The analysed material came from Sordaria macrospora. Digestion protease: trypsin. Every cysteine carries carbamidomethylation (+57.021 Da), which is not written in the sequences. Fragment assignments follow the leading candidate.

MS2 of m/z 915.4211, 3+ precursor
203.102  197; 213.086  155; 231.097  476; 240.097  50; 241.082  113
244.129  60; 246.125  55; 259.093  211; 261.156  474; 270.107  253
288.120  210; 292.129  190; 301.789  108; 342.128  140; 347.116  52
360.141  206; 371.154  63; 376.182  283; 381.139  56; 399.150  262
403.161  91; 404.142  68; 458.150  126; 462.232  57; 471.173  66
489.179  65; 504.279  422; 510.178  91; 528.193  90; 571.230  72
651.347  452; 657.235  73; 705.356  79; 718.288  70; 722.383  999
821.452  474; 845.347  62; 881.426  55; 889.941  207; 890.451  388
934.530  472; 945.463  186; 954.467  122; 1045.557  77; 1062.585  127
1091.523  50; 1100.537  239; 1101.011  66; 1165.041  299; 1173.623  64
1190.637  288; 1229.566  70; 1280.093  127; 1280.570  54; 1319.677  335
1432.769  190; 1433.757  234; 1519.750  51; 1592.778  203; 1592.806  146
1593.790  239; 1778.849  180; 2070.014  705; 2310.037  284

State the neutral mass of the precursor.
Computed: 2743.241 Da. Method: (m/z − 1.00728) × 3.

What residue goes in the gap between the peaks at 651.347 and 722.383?
For a gap of 71.036, the match is alanine (A), with residue mass 71.037.

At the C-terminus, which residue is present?
Lysine (K).

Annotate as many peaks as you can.
| m/z | ion |
|---|---|
| 261.156 | y2 +NK |
| 376.182 | y3 +D |
| 504.279 | y4 +K |
| 651.347 | y5 +F |
| 722.383 | y6 +A |
| 821.452 | y7 +V |
| 934.530 | y8 +L |
| 1062.585 | y9 +Q |
| 1190.637 | y10 +Q |
| 1319.677 | y11 +E |
| 1432.769 | y12 +L |
| 1592.806 | y13 +C |
| 889.941 | y14 2+ +W |
| 2070.014 | y16 +YQ |
| 288.120 | b3 +GET |
| 244.129 | y2-NH3 |
| 705.356 | y6-NH3 |
| 1045.557 | y9-NH3 |
| 1173.623 | y10-NH3 |
| 881.426 | y14-NH3 2+ |
| 945.463 | y15-NH3 2+ |
| 1091.523 | y17-NH3 2+ |
| 270.107 | b3-H2O |
| 399.150 | b4-H2O |
| 528.193 | b5-H2O |
| 657.235 | b6-H2O |
| 203.102 | internal ET-CO |
| 213.086 | internal ET-H2O |
| 231.097 | internal ET |
| 241.082 | internal EE-H2O |
| 259.093 | internal EE |
| 292.129 | internal YQ |
| 342.128 | internal ETE-H2O |
| 347.116 | internal WC |
| 360.141 | internal ETE |
| 403.161 | internal CLE |
| 462.232 | internal AFKD |
| 489.179 | internal ETEE |

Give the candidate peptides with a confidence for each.
GETEEEYQWCLEQQLVAFKDNK, 99%

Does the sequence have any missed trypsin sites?
1, after K19.

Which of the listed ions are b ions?
b3.